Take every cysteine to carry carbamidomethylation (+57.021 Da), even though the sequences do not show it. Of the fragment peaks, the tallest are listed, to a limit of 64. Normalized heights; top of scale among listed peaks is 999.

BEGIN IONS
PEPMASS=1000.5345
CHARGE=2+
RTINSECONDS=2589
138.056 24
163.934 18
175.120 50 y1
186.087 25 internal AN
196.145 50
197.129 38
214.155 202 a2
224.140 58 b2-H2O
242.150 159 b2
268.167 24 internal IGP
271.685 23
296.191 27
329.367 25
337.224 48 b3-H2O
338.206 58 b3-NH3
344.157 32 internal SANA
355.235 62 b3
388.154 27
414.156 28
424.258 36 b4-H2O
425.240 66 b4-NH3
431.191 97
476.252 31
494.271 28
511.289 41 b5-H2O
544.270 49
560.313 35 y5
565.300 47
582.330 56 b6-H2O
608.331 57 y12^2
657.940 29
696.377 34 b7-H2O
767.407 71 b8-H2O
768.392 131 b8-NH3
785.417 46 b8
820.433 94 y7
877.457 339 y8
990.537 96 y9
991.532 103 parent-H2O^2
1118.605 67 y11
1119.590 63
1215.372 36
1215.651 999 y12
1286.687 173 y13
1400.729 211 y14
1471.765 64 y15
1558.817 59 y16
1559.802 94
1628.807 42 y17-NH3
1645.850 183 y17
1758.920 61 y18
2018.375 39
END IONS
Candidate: QIISSANAPGAIGPYSQAVR
Assignment confidence: 99%
Calculated monoisotopic mass: 1999.0487 Da | Intensity explained: 83% | Precursor neutral mass: 1999.054 Da

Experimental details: The peptides result from digestion with trypsin. The experiment used HCD for fragmentation.